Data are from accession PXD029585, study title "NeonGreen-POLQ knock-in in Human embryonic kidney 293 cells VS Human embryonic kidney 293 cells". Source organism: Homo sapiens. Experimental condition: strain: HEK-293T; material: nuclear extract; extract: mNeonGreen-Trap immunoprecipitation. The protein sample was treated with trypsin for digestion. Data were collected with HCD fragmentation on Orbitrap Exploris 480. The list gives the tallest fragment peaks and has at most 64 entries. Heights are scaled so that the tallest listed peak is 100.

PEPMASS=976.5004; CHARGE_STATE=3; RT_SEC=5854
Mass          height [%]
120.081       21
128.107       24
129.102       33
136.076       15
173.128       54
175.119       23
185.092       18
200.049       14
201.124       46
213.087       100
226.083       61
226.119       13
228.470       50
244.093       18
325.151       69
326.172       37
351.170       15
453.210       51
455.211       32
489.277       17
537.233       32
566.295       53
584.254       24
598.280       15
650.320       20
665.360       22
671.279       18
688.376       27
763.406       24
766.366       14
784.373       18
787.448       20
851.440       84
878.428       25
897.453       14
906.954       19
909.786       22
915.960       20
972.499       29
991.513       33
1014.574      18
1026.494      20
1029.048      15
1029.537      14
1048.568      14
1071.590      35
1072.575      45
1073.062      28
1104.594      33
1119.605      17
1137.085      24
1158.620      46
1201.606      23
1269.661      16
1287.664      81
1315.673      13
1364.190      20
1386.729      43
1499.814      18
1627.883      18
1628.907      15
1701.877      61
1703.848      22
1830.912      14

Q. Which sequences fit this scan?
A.
- VTPDIEESLLEPENEKILDILGETCK (99%)

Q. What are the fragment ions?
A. y1-H2O at 129.10, a2 at 173.13, b2 at 201.12, internal PDI at 326.17, y3 at 351.17, internal PDIE at 455.21, y5 at 537.23, internal PDIEE at 584.25, internal PENEK at 598.28, y6 at 650.32, y7 at 763.41, b7-H2O at 766.37, b7 at 784.37, y15++ at 851.44, y8 at 878.43, y16-H2O++ at 906.95, y16++ at 915.96, y17++ at 972.50, y9 at 991.51, y18++ at 1029.05, y19++ at 1072.58, y10 at 1104.59, y20++ at 1137.09, y21++ at 1201.61, y23++ at 1315.67, y24++ at 1364.19, y15 at 1701.88, y16 at 1830.91

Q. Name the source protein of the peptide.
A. Scaffold attachment factor B2 (SAFB2, Q14151), residues 200 to 225.

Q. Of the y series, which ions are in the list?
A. y3, y5, y6, y7, y8, y9, y10, y15, y16, y17, y18, y19, y20, y21, y23 and y24.

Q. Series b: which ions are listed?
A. b2 and b7.

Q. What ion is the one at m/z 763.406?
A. m/z 763.406 corresponds to y7, i.e. the last 7 residues (ILGETCK), charge 1+.